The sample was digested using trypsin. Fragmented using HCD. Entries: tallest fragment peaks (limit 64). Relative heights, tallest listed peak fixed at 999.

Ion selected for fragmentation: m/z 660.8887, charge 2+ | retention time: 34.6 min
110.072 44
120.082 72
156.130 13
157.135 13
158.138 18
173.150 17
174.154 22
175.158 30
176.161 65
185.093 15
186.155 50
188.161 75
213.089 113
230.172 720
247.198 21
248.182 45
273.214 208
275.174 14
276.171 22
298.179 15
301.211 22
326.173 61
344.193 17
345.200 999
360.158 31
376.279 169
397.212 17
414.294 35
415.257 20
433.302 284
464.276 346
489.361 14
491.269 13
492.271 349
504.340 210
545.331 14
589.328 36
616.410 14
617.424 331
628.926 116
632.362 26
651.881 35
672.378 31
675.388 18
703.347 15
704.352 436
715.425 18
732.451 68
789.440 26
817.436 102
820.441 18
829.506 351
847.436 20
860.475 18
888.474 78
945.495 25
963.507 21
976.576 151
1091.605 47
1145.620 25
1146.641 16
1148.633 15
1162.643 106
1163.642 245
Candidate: [+229.1629]-DFPDLAGK[+229.1629] (almost certain)
Mods: a TMT 6/10/11-plex tag on the N-terminus and a TMT 6/10/11-plex tag on K8
Formula: C55[13C]8H99N11[15N]2O17
Precursor error: +10.4 ppm
Intensity explained: 77%
Cleavages seen: 7 of 7
Precursor neutral mass: 1319.763 Da
Peak annotations: 120.082 immonium F; 185.093 internal-PD-CO; 213.089 internal-PD; 230.172 cleaved tag; 326.173 internal-PDL; 345.200 b1; 360.158 internal-FPD; 376.279 y1; 397.212 internal-PDLA; 415.257 y6²⁺; 433.302 y2; 464.276 a2; 492.271 b2; 504.340 y3; 589.328 b3; 617.424 y4; 651.881 prec-H2O²⁺; 704.352 b4; 715.425 y5-NH3; 732.451 y5; 789.440 a5; 817.436 b5; 829.506 y6; 860.475 a6; 888.474 b6; 945.495 b7; 976.576 y7